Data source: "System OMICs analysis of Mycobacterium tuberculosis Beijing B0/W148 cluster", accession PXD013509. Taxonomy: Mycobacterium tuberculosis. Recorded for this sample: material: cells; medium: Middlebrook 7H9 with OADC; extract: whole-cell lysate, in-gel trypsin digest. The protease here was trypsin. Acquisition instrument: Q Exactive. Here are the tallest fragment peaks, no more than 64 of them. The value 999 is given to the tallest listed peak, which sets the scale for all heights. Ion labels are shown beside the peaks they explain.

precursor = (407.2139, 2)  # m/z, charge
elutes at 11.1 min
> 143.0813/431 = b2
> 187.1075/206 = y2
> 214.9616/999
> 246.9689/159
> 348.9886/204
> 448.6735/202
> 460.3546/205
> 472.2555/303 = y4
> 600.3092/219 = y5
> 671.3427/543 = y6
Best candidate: AAAQERPA (confident, 99%)
Mods: none
Calculated mass: 812.4141 Da
Precursor mass error: -1.0 ppm
Bonds covered: 4 of 7
Species: Mycobacterium tuberculosis
Measured neutral mass: 812.413 Da
Order taken from the database: E5-R6, P7-A8